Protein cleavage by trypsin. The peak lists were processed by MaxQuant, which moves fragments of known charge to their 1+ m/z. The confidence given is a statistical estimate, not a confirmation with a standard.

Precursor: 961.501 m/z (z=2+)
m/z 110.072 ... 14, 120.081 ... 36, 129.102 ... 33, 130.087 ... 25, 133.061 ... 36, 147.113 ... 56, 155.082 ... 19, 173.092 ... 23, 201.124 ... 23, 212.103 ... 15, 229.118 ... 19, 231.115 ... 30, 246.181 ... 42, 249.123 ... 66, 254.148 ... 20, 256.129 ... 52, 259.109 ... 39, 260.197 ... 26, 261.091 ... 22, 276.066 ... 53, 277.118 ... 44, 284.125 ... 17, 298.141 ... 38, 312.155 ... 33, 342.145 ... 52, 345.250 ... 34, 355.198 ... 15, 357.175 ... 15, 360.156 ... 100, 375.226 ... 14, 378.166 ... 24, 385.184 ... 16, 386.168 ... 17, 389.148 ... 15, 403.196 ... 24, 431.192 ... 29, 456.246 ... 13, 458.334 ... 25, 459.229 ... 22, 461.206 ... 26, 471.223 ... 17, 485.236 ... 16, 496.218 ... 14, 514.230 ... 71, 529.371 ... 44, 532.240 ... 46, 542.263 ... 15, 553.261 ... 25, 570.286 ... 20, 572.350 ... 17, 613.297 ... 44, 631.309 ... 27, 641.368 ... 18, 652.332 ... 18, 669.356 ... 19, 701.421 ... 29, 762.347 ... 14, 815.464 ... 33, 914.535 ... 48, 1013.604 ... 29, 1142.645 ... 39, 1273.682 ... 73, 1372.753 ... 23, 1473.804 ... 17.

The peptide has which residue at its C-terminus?
Lysine, written K.

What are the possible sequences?
EFTATVMEVVNGDALVVK
ID confidence: 0.99

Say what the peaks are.
immonium F at 120.081 | y1-18 at 129.102 | y1-17 at 130.087 | y1 at 147.113 | int(TA-18) at 155.082 | int(TA) at 173.092 | int(TV) at 201.124 | int(EV) at 229.118 | int(VM) at 231.115 | y2 at 246.181 | a2 at 249.123 | b2-18 at 259.109 | int(ME) at 261.091 | b2 at 277.118 | y3 at 345.250 | int(GDAL) at 357.175 | b3-18 at 360.156 | b3 at 378.166 | int(VNGD) at 386.168 | b4-18 at 431.192 | y4 at 458.334 | int(VMEV) at 459.229 | int(TVME) at 461.206 | y5 at 529.371 | b5-18 at 532.240 | b6-18 at 631.309 | y7 at 701.421 | b7-18 at 762.347 | y8 at 815.464 | y9 at 914.535 | y10 at 1013.604 | y11 at 1142.645 | y12 at 1273.682 | y13 at 1372.753 | y14 at 1473.804

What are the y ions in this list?
y1, y2, y3, y4, y5, y7, y8, y9, y10, y11, y12, y13 and y14.

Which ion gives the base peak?
m/z 360.156 is due to b3-18, that is, the first 3 residues (EFT), charge 1+ after loss of water.

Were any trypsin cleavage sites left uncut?
There are none.